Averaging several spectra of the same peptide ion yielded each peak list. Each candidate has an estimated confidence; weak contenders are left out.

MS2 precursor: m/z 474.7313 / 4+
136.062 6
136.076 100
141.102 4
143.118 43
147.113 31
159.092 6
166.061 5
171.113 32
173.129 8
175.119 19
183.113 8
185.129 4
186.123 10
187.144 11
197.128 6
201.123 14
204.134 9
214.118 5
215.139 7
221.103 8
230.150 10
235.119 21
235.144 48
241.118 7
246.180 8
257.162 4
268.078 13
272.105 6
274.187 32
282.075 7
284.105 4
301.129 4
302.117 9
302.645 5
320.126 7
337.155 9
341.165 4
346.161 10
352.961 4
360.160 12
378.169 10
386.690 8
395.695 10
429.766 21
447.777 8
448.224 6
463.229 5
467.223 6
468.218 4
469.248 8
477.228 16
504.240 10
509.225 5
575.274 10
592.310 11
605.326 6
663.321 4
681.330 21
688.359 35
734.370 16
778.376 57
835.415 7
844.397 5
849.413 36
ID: HTVEHSVYVYPDHQGK
Reliability: 0.99
Other candidates: n/a
Modified residues: none; Molecular formula: C85H122N24O26; Monoisotopic mass: 1894.8962 Da; Intensity explained: 31%; Bond coverage: 10 of 15
Fragment assignments:
136.08 → Imm-Y
147.11 → y1
186.12 → y2-H2O
204.13 → y2
221.10 → b2-H2O
302.65 → b5^2
337.16 → b6-H2O^2
341.17 → y6^2
346.16 → b6^2
386.69 → b7-H2O^2
395.70 → b7^2
463.23 → y8-H2O^2
467.22 → b4
468.22 → b8-H2O^2
469.25 → y4
477.23 → b8^2
663.32 → y6-H2O
681.33 → y6
844.40 → y7

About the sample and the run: Sample source (organism): Escherichia coli. Dissociation method: HCD.